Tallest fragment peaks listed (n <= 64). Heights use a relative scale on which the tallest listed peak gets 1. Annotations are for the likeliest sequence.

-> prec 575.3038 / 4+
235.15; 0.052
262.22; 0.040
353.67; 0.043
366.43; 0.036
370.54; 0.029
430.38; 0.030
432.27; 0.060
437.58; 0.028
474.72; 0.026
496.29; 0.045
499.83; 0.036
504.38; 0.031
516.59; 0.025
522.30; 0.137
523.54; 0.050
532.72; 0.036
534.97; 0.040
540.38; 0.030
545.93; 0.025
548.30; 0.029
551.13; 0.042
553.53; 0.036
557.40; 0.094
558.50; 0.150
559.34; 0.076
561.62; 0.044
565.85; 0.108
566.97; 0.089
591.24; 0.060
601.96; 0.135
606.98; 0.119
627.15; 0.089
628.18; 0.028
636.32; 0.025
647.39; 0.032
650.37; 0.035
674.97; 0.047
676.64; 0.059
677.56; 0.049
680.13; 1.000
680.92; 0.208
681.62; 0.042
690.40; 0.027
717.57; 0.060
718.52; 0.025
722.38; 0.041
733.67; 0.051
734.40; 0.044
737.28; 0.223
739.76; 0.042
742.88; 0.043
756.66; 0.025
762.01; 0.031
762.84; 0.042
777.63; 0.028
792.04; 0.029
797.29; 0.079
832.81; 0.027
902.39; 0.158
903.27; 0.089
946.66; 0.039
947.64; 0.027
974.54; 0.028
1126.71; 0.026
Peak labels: [(262.22, "b2"), (496.29, "b4"), (522.30, "y4"), (601.96, "y16+++"), (606.98, "b12-H2O++"), (627.15, "y10++"), (680.13, "y18+++"), (902.39, "y16++")]
Rank 1: TC[Carbamidomethyl]PHPLAGIVALSC[Carbamidomethyl]WLPLHR, probability 99%
Elemental formula: C104H164N30O25S2
Calculated monoisotopic mass: 2297.1925 Da
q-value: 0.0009
Protein: Acyl-protein thioesterase 2 (Lypla2, Q9WTL7)
Protein positions: 134-153
Taxon: Mus musculus
Precursor neutral mass: 2297.186 Da
Specificity: one end was not made by the enzyme
Stretches of unproven order: T1-C2, P3-H4, P5-V10, A11-L16, P17-R20

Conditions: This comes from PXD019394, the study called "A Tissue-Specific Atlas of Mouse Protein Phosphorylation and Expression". Derived from Mus musculus. Sample conditions: run type: fraction series; material: brain; extract: whole proteome, in-gel tryptic digest; fraction: 11. enzyme=trypsin. Spectra were recorded on LTQ Orbitrap using CID fragmentation. Expect fragment mass errors of up to 0.5 m/z.